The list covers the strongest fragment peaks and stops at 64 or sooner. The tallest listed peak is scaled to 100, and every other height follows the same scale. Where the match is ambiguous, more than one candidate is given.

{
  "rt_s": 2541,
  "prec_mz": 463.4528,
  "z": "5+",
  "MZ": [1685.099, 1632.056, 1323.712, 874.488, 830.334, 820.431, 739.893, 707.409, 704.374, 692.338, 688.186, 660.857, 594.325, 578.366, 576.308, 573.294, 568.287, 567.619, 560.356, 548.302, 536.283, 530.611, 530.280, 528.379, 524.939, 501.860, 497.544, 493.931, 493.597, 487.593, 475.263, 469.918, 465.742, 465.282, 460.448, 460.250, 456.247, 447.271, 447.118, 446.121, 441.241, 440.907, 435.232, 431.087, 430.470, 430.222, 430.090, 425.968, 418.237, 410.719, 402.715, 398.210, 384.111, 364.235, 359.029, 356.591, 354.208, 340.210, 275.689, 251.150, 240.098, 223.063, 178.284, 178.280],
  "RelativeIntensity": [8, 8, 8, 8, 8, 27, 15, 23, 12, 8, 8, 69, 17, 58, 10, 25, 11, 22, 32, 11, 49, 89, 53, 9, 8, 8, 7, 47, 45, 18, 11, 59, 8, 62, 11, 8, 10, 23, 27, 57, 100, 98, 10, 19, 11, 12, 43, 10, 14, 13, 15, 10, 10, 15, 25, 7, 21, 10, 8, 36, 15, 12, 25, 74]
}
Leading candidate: IHITLEQASPQFKPFTGDRK
Assignment confidence: high
Monoisotopic mass: 2312.2277 Da
Explained intensity: 53%
Bonds covered: 13 of 19
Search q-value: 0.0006
Protein match: Uncharacterized isomerase YfhB (yfhB, O31570)
Protein positions: 116-135
Order not fixed by the main ion series: I1-H2, P10-Q11, F12-K13, P14-F15, D18-K20
Peak labels: 418.24 y3+; 475.26 y4+; 576.31 y5+; 820.43 y7+; 410.72 y7++; 548.30 y9++; 660.86 y11++; 440.91 y11+++; 704.37 y12++; 469.92 y12+++; 739.89 y13++; 493.60 y13+++; 536.28 y14+++; 251.15 b2+; 364.24 b3+; 465.28 b4+; 578.37 b5+; 707.41 b6+; 354.21 b6++; 447.27 b4-H2O+; 560.36 b5-H2O+; 441.24 y11+++ M+1; 493.93 y13+++ M+1

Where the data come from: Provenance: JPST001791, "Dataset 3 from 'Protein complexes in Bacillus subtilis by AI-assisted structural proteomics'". The sample under study is from Bacillus subtilis subsp. subtilis str. 168. The sample: strain: 168; material: cells, soluble proteome; treatment: in-cell crosslinking with DSSO; extract: crosslinked peptides enriched by cation exchange and size exclusion chromatography. Proteolytic enzyme: trypsin. Run on Orbitrap Fusion Lumos.